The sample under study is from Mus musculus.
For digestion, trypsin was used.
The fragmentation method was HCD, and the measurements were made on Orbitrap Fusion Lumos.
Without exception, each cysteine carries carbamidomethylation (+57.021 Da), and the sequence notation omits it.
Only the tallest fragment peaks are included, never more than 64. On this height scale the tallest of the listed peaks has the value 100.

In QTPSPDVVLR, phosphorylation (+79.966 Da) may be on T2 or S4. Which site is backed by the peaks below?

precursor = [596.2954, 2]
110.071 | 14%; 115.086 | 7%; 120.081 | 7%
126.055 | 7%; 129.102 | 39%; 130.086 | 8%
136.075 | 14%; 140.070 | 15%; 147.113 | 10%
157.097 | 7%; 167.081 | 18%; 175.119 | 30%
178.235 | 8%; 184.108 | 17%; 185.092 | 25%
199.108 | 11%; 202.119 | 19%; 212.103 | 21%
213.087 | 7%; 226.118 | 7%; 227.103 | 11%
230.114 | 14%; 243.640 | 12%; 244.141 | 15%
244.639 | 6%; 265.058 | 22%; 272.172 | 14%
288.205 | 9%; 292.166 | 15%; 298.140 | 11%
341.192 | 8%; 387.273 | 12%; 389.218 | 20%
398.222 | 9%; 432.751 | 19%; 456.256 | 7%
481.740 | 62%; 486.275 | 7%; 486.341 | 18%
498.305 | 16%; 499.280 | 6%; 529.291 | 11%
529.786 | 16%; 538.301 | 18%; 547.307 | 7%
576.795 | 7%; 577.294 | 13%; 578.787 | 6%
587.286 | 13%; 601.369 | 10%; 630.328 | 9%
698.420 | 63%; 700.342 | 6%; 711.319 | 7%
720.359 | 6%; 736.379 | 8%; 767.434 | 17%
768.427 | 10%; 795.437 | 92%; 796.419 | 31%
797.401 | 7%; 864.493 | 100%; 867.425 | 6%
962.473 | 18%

So it is S4: QTPS(ph)PDVVLR. b2 at 230.114, y8++ at 481.740 and y8 at 962.473 will fit S4 but will not fit T2.

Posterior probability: 0.99
Ion assignments:
  175.119 y1 +R
  288.205 y2 +L
  387.273 y3 +V
  486.341 y4 +V
  601.369 y5 +D
  698.420 y6 +P
  962.473 y8 +PS(ph)
  481.740 y8++
  230.114 b2 +QT
  864.493 y8-H3PO4
  432.751 y8-H3PO4++
  212.103 b2-H2O
  213.087 b2-NH3
  202.119 a2
  547.307 p-H3PO4++
  587.286 p-H2O++
  199.108 int. TP
  265.058 int. PS(ph)